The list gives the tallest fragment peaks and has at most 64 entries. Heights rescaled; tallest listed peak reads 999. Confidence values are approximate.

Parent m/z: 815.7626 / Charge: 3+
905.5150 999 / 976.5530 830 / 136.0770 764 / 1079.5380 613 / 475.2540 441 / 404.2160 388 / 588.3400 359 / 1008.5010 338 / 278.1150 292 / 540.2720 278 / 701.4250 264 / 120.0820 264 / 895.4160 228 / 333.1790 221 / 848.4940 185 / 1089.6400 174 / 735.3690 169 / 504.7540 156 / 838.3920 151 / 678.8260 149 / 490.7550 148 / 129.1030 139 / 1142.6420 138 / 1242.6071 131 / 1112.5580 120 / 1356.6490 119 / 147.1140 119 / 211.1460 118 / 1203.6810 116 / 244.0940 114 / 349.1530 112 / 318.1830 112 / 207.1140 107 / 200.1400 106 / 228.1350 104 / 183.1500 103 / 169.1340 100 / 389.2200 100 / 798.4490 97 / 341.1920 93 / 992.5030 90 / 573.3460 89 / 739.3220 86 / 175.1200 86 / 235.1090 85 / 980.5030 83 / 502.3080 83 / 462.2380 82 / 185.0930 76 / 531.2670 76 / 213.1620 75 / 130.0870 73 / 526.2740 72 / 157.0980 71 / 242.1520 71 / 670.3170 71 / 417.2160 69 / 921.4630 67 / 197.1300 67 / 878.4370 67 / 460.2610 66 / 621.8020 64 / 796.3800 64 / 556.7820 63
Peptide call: SPVGTHC[+57.0215]VGLAYNLAGFLLAAGEK
Certainty: confident
Calculated monoisotopic mass: 2444.2522 Da
Intensity explained: 84%
Bond coverage: 17 of 23
Neutral mass: 2444.266 Da
Residues whose order the peaks leave open: S1-P2, V3-C7, G22-E23
Fragment ions: y1 147.1140; y3 333.1790; y4 404.2160; y5 475.2540; y6 588.3400; y7 701.4250; y8 848.4940; y9 905.5150; y10 976.5530; y11 1089.6400; y12 1203.6810; b2 185.0930; b7 739.3220; b8 838.3920; b9 895.4160; b10 1008.5010; b10++ 504.7540; b11 1079.5380; b11++ 540.2720; b12 1242.6071; b12++ 621.8020; b13 1356.6490; b13++ 678.8260; b14++ 735.3690; y1-H2O 129.1030; y1-NH3 130.0870; b11-H2O++ 531.2670; b13-NH3++ 670.3170; a2 157.0980; a10 980.5030; PV-CO internal 169.1340; PV internal 197.1300; NL-CO internal 200.1400; AY-CO internal 207.1140; NL internal 228.1350; AY internal 235.1090; GLA internal 242.1520; YN internal 278.1150; GFL internal 318.1830; AYN internal 349.1530; LAGF internal 389.2200; LAYN internal 462.2380; imm. F 120.0820; imm. Y 136.0770

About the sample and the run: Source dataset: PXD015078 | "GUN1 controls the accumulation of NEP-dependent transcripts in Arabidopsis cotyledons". Origin (species): Arabidopsis thaliana. Recorded for this sample: strain: Col-0; genotype: wild type; material: seedlings (cotyledons); treatment: lincomycin; time: 6 days after sowing; extract: soluble protein fraction. The proteins were cleaved with trypsin. Acquisition instrument: Q Exactive.